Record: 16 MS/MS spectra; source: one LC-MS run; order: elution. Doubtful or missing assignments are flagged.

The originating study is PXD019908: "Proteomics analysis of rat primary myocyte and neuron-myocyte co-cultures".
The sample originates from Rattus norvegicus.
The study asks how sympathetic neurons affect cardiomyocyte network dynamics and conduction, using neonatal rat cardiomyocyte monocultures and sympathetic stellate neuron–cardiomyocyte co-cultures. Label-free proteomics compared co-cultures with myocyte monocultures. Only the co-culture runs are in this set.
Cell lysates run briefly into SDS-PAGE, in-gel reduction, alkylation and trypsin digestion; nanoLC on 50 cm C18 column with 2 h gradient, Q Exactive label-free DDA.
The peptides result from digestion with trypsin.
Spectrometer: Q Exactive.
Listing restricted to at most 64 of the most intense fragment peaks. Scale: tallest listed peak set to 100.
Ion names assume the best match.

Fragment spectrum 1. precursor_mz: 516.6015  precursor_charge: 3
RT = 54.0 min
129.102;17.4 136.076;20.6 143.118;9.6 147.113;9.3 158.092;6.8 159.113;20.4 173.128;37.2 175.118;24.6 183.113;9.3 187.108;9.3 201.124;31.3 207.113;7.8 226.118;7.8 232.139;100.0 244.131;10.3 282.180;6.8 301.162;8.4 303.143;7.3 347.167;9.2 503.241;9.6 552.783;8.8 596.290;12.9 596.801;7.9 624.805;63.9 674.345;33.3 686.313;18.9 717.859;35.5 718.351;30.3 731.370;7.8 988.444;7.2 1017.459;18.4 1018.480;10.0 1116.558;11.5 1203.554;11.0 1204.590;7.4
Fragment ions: Imm-Y = 136.076, y1-NH3 = 158.092, int(SV-CO) = 159.113, a2 = 173.128, y1 = 175.118, b2-H2O = 183.113, int(SV) = 187.108, b2 = 201.124, y2 = 232.139, b3-H2O = 282.180, y3 = 347.167, y8(2+) = 503.241, y9(2+) = 552.783, y10(2+) = 596.290, y11(2+) = 624.805, y12(2+) = 674.345, y6 = 686.313, y13(2+) = 717.859, y8-NH3 = 988.444
Suggested sequence: LSVGSVYRPNQN(deam)GR
ID confidence: 99%

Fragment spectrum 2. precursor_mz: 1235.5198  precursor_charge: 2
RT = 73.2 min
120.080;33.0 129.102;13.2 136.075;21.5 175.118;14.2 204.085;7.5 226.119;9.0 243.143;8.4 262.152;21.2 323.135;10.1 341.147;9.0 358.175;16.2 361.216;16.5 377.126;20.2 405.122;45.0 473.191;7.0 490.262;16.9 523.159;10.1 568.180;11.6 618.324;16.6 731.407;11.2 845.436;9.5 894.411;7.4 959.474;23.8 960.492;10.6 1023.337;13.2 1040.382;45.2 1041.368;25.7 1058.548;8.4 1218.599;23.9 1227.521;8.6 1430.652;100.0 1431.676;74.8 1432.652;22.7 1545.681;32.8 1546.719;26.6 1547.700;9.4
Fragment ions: Imm-F = 120.080, Imm-Y = 136.075, y1 = 175.118, int(NK) = 243.143, y2 = 262.152, y3 = 361.216, a3 = 377.126, b3 = 405.122, y4 = 490.262, b4 = 568.180, y5 = 618.324, y6 = 731.407, y7 = 845.436, y15(2+) = 894.411, y8 = 959.474, b8-NH3 = 1023.337, b8 = 1040.382, y9 = 1058.548, y10 = 1218.599, y12 = 1430.652, y13 = 1545.681
Suggested sequence: C(cam)N(-nh3)FYDNKDPDC(cam)VNNLQEVSR
ID confidence: 75%

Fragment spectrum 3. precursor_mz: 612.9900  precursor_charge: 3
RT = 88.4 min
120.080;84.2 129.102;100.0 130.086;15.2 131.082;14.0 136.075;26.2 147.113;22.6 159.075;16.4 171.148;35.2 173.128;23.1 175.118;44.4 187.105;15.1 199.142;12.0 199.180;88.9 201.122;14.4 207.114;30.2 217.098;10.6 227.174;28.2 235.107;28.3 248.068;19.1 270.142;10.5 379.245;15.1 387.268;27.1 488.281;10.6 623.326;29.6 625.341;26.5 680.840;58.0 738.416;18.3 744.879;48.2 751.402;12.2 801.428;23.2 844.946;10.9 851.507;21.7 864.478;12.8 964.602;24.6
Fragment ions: Imm-F = 120.080, int(SL-CO) = 173.128, y1 = 175.118, int(SL) = 201.122, a2 = 207.114, b2-H2O = 217.098, b2 = 235.107, y3 = 387.268, y10(2+) = 623.326, y11(2+) = 680.840, y12(2+) = 744.879, y13(2+) = 801.428, y14(2+) = 844.946
Suggested sequence: FSLKDTEEEVRDVIR via the M+1 peak
ID confidence: 99%

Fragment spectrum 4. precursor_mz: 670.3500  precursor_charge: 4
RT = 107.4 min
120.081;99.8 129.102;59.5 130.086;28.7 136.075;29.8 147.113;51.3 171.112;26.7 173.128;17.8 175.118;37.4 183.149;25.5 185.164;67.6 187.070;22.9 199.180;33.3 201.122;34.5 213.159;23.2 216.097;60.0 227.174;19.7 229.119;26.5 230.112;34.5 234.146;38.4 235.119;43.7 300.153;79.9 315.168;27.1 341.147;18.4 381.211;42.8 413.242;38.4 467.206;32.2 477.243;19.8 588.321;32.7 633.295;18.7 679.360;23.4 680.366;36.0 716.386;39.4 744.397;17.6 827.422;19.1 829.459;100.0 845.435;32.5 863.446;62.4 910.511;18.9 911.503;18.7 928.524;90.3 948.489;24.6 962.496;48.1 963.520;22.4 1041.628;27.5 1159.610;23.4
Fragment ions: Imm-F = 120.081, y1-H2O = 129.102, y1-NH3 = 130.086, y1 = 147.113, a2 = 185.164, b2 = 213.159, y2 = 234.146, int(EAV) = 300.153, y3 = 381.211, int(LEAV) = 413.242, int(PHMT) = 467.206, b6 = 679.360, y6 = 680.366, y13(2+) = 744.397, b8-H2O = 845.435, b8 = 863.446, y10 = 1159.610
Suggested sequence: LVPHMTPSVVETQVTQHLEAVFSK via the M+1 peak
ID confidence: 85%

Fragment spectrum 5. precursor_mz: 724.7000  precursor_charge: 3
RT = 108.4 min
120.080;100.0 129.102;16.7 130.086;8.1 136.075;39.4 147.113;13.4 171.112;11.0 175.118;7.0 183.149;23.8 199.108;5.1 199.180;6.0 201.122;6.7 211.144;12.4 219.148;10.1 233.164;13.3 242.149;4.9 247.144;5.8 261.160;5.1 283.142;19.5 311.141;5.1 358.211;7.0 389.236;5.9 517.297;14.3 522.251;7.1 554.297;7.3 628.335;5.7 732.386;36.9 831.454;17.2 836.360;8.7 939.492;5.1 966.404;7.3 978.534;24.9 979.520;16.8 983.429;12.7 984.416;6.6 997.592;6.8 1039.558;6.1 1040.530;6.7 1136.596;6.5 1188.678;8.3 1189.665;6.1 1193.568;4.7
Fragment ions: Imm-F = 120.080, y1-H2O = 129.102, y1-NH3 = 130.086, Imm-Y = 136.075, y1 = 147.113, b2 = 171.112, int(PI-CO) = 183.149, int(PI) = 211.144, int(FV-CO) = 219.148, int(IF-CO) = 233.164, int(GAL) = 242.149, int(FV) = 247.144, int(IF) = 261.160, int(YF-CO) = 283.142, int(YF) = 311.141, int(FPI) = 358.211, y3 = 389.236, y5 = 517.297, y6-NH3 = 628.335, y7 = 732.386, y8 = 831.454, b7 = 836.360, b8-NH3 = 966.404, y9 = 978.534, b8 = 983.429, y11 = 1188.678, b10 = 1193.568
Suggested sequence: LGVENC(cam)YFPIFVSQGALEK via the M+1 peak
ID confidence: 99%

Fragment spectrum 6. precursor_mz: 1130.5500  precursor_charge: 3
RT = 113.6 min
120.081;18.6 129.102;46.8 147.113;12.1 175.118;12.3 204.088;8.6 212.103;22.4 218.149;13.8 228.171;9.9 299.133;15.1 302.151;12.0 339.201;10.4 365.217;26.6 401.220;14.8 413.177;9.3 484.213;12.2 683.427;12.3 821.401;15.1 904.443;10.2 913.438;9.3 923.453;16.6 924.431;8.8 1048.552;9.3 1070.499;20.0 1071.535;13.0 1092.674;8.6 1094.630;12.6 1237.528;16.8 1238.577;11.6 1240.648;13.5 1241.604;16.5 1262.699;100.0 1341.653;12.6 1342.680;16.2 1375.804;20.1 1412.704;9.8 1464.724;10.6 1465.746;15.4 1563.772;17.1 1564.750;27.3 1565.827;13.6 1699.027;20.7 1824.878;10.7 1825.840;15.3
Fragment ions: Imm-F = 120.081, y1-H2O = 129.102, y1 = 147.113, y2 = 218.149, b2 = 228.171, int(PGF) = 302.151, y3 = 365.217, y17-H2O(2+) = 904.443, y17(2+) = 913.438, y8 = 923.453, b9 = 1048.552, y9 = 1070.499, y12 = 1341.653, y13 = 1412.704, b13 = 1464.724, b14 = 1563.772, y17 = 1825.840
Suggested sequence: KVPGFVC(cam)FLTAEDVPN(deam)SNATGLFNDETVFAK via the M+1 peak
ID confidence: 45%
Lower-ranked matches: KVPGFVC(cam)FLTAEDVPNSN(deam)ATGLFNDETVFAK via the M+1 peak, probability 35%; KVPGFVC(cam)FLTAEDVPNSNATGLFNDETVFAK via the M+2 peak, probability 5%

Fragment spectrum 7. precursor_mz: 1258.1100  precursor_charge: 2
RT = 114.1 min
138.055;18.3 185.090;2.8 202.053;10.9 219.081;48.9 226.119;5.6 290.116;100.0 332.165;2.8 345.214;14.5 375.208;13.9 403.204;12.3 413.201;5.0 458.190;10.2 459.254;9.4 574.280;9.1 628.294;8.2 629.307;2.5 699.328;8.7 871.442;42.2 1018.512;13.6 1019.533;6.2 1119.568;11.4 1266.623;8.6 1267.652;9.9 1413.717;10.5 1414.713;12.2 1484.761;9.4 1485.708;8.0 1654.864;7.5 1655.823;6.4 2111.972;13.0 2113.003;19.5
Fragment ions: int(PS) = 185.090, b2 = 219.081, b3-CH4SO = 226.119, b3 = 290.116, int(M(ox)AL) = 332.165, y3 = 345.214, a4 = 375.208, b4 = 403.204, int(PSID) = 413.201, int(PSSGE) = 458.190, y4 = 459.254, y5 = 574.280, y8 = 871.442, y9 = 1018.512, y10 = 1119.568, y11 = 1266.623, y12 = 1413.717, y12 isotope = 1414.713, y13 = 1484.761, y15 = 1654.864
Suggested sequence: AM(ox)ALPSSGEGLAFFTFPSIDNPTK via the M+1 peak
ID confidence: 99%

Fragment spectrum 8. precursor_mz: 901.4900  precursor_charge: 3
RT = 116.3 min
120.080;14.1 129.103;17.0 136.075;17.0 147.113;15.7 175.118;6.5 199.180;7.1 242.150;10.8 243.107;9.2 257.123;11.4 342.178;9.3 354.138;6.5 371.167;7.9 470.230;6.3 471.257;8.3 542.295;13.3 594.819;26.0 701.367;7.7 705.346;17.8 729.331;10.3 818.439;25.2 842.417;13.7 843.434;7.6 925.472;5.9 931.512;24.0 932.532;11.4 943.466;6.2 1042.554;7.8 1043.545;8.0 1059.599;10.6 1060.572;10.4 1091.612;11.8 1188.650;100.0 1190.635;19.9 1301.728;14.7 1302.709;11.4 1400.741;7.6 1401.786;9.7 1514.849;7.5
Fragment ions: Imm-F = 120.080, y1-H2O = 129.103, Imm-Y = 136.075, y1 = 147.113, int(QN) = 243.107, int(QNV) = 342.178, b4 = 471.257, b5 = 542.295, b10(2+) = 594.819, b12(2+) = 701.367, b6 = 705.346, b7 = 818.439, b8 = 931.512, b9-H2O = 1042.554, b9-NH3 = 1043.545, b9 = 1060.572, y9 = 1091.612, y10 = 1188.650, y11 = 1301.728, b13 = 1514.849
Suggested sequence: KDQVAYLIQ(deam)QNVIPPFC(cam)NLLTVK
ID confidence: 45%
Lower-ranked matches: KDQVAYLIQQNVIPPFC(cam)NLLTVK via the M+1 peak, probability 35%; KDQVAYLIQQN(deam)VIPPFC(cam)NLLTVK, probability 10%; KDQVAYLIQQ(deam)NVIPPFC(cam)NLLTVK, probability 5%

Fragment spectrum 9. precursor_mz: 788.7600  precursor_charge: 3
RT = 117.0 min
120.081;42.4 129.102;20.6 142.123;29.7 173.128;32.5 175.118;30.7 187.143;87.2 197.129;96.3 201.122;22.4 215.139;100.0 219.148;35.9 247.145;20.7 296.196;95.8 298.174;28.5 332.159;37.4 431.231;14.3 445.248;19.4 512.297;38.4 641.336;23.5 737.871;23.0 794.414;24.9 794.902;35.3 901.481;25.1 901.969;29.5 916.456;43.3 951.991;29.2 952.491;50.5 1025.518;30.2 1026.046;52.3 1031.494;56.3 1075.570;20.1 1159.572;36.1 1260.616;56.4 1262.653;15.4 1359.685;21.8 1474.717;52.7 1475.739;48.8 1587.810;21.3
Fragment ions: Imm-F = 120.081, int(TV-CO) = 173.128, y1 = 175.118, a2 = 187.143, b2-H2O = 197.129, int(TV) = 201.122, b2 = 215.139, int(VF-CO) = 219.148, int(VF) = 247.145, b3-H2O = 296.196, y4 = 512.297, y5 = 641.336, y12(2+) = 737.871, y13(2+) = 794.414, y15(2+) = 901.481, y7 = 916.456, y16(2+) = 951.991, y16(2+) isotope = 952.491, y17(2+) = 1025.518, y8 = 1031.494, y9 = 1159.572, y10 = 1260.616, y11 = 1359.685, y12 = 1474.717, y13 = 1587.810
Suggested sequence: LTVFTTLIDVTKDQFESHLR via the M+1 peak
ID confidence: 99%

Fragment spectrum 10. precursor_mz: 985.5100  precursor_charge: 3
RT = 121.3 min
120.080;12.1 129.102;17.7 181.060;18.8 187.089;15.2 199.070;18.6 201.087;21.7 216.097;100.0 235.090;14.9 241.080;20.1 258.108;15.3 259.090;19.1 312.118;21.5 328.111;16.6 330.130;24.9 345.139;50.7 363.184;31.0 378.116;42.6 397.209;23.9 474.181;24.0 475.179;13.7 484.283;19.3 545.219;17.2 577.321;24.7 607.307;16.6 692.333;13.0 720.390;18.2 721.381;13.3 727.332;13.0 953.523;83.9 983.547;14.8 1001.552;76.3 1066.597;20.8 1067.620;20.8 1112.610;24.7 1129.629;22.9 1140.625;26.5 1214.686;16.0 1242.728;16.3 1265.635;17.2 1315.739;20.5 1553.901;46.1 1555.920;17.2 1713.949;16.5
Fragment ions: y1-H2O = 129.102, b2-NH3 = 199.070, int(EA) = 201.087, b2 = 216.097, int(EE-H2O) = 241.080, int(QE) = 258.108, int(EE) = 259.090, int(EEA-H2O) = 312.118, b3-NH3 = 328.111, int(EEA) = 330.130, b3 = 345.139, y3 = 363.184, int(EGPL) = 397.209, b4 = 474.181, b5 = 545.219, y5 = 577.321, y6 = 692.333, y9-H2O = 983.547, y9 = 1001.552, y10-NH3 = 1112.610, y10 = 1129.629, y21(2+) = 1140.625, y11 = 1242.728, y14 = 1553.901, y15 = 1713.949
Suggested sequence: SQEEAEGPLADLC(cam)PTILKPLVDTISEK via the M+1 peak
ID confidence: 99%

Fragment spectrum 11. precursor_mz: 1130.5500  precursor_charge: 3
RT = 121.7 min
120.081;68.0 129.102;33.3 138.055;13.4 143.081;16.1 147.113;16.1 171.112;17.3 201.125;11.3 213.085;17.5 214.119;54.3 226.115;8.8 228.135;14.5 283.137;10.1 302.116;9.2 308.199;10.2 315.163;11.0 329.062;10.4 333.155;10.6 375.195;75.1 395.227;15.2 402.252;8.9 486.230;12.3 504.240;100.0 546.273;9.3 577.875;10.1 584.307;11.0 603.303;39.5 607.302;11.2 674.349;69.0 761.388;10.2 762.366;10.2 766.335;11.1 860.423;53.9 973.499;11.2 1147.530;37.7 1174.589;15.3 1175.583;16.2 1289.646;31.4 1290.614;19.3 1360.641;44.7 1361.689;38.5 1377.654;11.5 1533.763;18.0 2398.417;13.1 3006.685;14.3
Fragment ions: Imm-F = 120.081, y1-H2O = 129.102, int(AA) = 143.081, y1 = 147.113, int(AV) = 171.112, b2 = 214.119, int(LN) = 228.135, int(SNL) = 315.163, int(FGQ) = 333.155, y4 = 375.195, y5-H2O = 486.230, y5 = 504.240, b5 = 546.273, y6 = 603.303, y7 = 674.349, y8 = 860.423, y9 = 973.499, b11 = 1147.530, y11 = 1174.589, y11 isotope = 1175.583, y13 = 1360.641, y27(2+) = 1377.654
Suggested sequence: VNFGQSTDLNAFVGAVSM(ox)TAADSNLWAVEGGNK via the M+3 peak
ID confidence: 90%

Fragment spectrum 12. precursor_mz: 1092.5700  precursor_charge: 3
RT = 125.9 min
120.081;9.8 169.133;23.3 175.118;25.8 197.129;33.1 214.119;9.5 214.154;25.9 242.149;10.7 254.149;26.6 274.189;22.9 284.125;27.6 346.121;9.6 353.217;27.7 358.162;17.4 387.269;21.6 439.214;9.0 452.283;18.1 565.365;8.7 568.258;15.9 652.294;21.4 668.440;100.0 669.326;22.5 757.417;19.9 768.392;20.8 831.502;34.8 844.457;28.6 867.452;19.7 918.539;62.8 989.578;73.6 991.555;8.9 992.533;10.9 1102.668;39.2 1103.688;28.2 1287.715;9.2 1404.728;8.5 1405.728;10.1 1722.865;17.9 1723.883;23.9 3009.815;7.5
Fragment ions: y1 = 175.118, int(VN) = 214.119, int(QL-CO) = 214.154, int(QL) = 242.149, int(PGV) = 254.149, y2 = 274.189, b3-H2O = 284.125, int(PGVV) = 353.217, y3 = 387.269, int(PGVVV) = 452.283, b7-NH3 = 652.294, y6 = 668.440, b7 = 669.326, b8 = 768.392, y7 = 831.502, b9 = 867.452, y8 = 918.539, y9 = 989.578, y10 = 1102.668, y16 = 1722.865, y16 isotope = 1723.883
Suggested sequence: DSVNPGVVVLLGC(cam)GALSSTC(cam)GQLASYPLALVR via the M+2 peak
ID confidence: 90%

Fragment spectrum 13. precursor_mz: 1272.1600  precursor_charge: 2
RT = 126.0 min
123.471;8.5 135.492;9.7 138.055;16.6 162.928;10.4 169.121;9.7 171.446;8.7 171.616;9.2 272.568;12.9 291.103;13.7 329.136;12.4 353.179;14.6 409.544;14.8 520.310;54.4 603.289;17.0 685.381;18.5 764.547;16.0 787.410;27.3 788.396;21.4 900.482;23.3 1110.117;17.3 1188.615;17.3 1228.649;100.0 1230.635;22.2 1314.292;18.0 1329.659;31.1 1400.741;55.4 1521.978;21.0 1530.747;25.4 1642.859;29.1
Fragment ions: b6 = 603.289, b8 = 787.410, b9 = 900.482, y11 = 1228.649, y13 = 1400.741, y15 = 1642.859
Suggested sequence: M(ox)GVEAVLALLEATPETPAC(cam)VVSLR via the M+1 peak
ID confidence: 90%

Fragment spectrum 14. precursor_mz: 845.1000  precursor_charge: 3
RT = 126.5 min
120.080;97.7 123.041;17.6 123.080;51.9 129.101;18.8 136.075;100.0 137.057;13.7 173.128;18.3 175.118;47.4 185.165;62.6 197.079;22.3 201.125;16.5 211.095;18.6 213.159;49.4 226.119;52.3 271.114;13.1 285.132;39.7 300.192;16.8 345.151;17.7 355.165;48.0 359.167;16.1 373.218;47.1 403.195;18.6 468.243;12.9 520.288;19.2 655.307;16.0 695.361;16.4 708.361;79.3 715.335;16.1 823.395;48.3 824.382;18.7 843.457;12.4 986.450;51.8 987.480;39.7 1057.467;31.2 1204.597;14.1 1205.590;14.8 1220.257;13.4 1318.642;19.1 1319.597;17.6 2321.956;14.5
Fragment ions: Imm-F = 120.080, Imm-Y = 136.075, y1 = 175.118, a2 = 185.165, b2 = 213.159, int(PQ) = 226.119, b3 = 300.192, y3 = 373.218, y7-H2O(2+) = 403.195, int(PQEL) = 468.243, y4 = 520.288, y6 = 708.361, y7 = 823.395, y8 = 986.450
Suggested sequence: LVSIGYPQELLNFAYDSTFPTR via the M+2 peak
ID confidence: 55%
Lower-ranked matches: LVSIGYPQELLN(deam)FAYDSTFPTR via the M+1 peak, probability 30%

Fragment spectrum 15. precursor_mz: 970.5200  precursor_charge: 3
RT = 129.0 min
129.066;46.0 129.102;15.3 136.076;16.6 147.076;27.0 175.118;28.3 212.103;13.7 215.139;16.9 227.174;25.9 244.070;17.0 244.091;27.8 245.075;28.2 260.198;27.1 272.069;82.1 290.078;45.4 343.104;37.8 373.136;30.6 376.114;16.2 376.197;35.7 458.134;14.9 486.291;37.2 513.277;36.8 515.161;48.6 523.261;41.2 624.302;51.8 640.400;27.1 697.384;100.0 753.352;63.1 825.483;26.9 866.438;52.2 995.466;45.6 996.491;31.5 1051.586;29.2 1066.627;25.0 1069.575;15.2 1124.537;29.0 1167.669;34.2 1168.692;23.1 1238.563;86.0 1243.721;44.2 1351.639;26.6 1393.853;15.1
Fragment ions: y1-H2O = 129.102, Imm-Y = 136.076, int(AN(deam)G) = 244.091, y2 = 260.198, b2-H2O = 272.069, b2 = 290.078, b3-H2O = 343.104, b4-H2O = 458.134, y4 = 486.291, b5-H2O = 515.161, y6 = 697.384, y7 = 825.483, y9 = 1066.627, y10 = 1167.669, y12 = 1393.853
Suggested sequence: EC(cam)AN(deam)GYLELLDHVLLTLQKPNPELK via the M+1 peak
ID confidence: 65%
Lower-ranked matches: EC(cam)ANGYLELLDHVLLTLQKPNPELK via the M+2 peak, probability 25%

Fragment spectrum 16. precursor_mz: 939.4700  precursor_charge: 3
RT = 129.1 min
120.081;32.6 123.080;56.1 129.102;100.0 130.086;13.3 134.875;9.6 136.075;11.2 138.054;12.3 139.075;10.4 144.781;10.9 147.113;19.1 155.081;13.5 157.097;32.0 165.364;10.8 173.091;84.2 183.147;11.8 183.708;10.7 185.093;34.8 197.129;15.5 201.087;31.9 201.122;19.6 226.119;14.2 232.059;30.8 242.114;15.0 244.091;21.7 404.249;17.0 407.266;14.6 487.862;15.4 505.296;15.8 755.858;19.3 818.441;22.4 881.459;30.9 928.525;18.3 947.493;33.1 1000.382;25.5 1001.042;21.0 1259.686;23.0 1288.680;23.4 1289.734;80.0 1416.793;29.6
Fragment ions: y1-H2O = 129.102, y1-NH3 = 130.086, y1 = 147.113, a2 = 173.091, b2 = 201.087, int(PSG) = 242.114, y4 = 404.249, y5 = 505.296, y9 = 947.493, y13 = 1416.793
Suggested sequence: AEPSGGSDNGAQEVVKDILEDVVTSAVK via the M+2 peak
ID confidence: 55%
Lower-ranked matches: AEPSGGSDN(deam)GAQEVVKDILEDVVTSAVK via the M+1 peak, probability 25%; AEPSGGSDNGAQ(deam)EVVKDILEDVVTSAVK via the M+1 peak, probability 10%